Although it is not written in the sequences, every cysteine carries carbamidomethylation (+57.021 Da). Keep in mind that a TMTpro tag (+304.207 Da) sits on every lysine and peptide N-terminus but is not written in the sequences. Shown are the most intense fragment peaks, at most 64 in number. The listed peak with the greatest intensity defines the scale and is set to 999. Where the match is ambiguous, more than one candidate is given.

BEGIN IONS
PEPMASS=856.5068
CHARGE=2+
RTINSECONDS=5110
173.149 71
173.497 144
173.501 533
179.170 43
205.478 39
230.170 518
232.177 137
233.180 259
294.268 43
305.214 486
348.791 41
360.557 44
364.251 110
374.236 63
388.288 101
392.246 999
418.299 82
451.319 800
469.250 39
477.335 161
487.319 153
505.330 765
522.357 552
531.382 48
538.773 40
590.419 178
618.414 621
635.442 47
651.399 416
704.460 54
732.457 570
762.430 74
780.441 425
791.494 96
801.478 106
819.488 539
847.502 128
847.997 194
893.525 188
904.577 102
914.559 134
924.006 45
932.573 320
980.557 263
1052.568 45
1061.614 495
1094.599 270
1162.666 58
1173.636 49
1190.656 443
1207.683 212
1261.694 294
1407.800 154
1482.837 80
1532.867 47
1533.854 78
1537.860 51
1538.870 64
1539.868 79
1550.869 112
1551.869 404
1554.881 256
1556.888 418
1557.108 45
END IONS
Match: SLLNSLEEAK
Probability: 99%
Mods: only the fixed ones
Chemical formula: C63[13C]14H132N14[15N]4O24
Monoisotopic mass: 1711.0013 Da
Error: -1.3 ppm
Explained intensity: 71%
Cleavages seen: 9 of 9
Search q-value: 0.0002
From protein: Clusterin (Clu, P05371)
Species: Rattus norvegicus
Measured neutral mass: 1710.999 Da
Stretches of unproven order: none
Fragment ions: b1 (392.246), y1 (451.319), b2 (505.330), b3 (618.414), b4 (732.457), y2 (522.357), b5 (819.488), b7 (1061.614), tag ion (305.214), b8 (1190.656), y4 (780.441), y3 (651.399), b6 (932.573), b9 (1261.694), y7 (1094.599), y6 (980.557), y8 (1207.683), precursor-NH3^2+ (847.997), y5 (893.525), a3 (590.419), a2 (477.335), b2-H2O (487.319), b6-H2O (914.559), precursor-H2O^2+ (847.502), a1 (364.251), b5-H2O (801.478), a6 (904.577), a5 (791.494), y4-H2O (762.430), a8 (1162.666), a4 (704.460), b8-NH3 (1173.636)

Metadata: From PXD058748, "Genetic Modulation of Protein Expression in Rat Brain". Sample origin: Rattus norvegicus. Recorded for this sample: material: whole brain. Protein digestion was performed with trypsin. Spectra were acquired by HCD fragmentation; the instrument was Orbitrap Fusion.